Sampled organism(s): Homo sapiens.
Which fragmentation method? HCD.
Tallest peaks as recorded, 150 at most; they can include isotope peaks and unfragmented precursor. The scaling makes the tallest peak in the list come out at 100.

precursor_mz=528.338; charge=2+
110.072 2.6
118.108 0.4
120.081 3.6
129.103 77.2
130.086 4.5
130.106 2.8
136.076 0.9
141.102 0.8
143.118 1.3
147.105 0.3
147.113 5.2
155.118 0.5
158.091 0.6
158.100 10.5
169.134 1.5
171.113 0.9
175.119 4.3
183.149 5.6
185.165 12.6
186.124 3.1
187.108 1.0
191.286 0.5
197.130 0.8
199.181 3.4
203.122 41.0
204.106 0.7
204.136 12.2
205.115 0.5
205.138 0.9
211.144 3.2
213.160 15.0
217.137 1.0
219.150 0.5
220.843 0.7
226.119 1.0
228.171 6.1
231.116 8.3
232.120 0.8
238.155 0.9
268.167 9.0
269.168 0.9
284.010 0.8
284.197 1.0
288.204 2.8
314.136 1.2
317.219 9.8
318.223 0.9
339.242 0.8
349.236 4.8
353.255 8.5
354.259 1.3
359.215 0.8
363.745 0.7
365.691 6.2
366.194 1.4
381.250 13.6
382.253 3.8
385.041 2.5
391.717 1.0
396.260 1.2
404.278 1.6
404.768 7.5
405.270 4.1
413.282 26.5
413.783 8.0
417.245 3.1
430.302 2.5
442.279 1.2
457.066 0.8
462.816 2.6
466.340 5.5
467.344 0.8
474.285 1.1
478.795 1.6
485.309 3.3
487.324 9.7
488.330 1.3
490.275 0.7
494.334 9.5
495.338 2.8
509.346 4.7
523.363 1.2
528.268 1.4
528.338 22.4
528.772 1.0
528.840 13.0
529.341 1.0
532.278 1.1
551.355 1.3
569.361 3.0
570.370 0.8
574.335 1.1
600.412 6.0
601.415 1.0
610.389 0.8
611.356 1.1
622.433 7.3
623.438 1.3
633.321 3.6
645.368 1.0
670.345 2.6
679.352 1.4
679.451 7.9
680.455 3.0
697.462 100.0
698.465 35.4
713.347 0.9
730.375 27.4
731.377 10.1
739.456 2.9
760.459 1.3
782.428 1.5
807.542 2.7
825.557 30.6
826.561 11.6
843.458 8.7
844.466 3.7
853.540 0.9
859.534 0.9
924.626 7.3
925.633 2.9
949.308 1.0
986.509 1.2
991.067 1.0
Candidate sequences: {"MVKPLGLLGK": "99%"}
Mods: none; Backbone bonds with an ion: 9 of 9; Species: Homo sapiens; Stretches of unproven order: none
Ions assigned:
- y1, 147.113
- y2, 204.136
- y3, 317.219
- y4, 430.302
- y5, 487.324
- y6, 600.412
- y7, 697.462
- y7++, 349.236
- y8, 825.557
- y8++, 413.282
- y9, 924.626
- y9++, 462.816
- b2, 231.116
- b3, 359.215
- b7, 739.456
- y1-H2O, 129.103
- y1-NH3, 130.086
- y2-H2O, 186.124
- y2-NH3, 187.108
- y8-NH3++, 404.768
- a2, 203.122
- parent++, 528.338
- LG-CO internal, 143.118
- LG internal, 171.113
- PL-CO internal, 183.149
- PL internal, 211.144
- VK internal, 228.171
- PLG internal, 268.167
- LGL internal, 284.197
- KPL internal, 339.242
- PLGL internal, 381.250
- KPLG internal, 396.260
- PLGLL internal, 494.334
- PLGLLG internal, 551.355
- y1-H2O 13C, 130.106
- y2 13C, 205.138
- b2 13C, 232.120
- PLG internal 13C, 269.168
- y3 13C, 318.223
- PLGL internal 13C, 382.253
- y8-NH3++ 13C, 405.270
- y8++ 13C, 413.783
- y5 13C, 488.330
- PLGLL internal 13C, 495.338
- parent++ 13C, 528.840
- parent++ 13C2, 529.341
- y6 13C, 601.415
- y7 13C, 698.465
- y8 13C, 826.561
- y9 13C, 925.633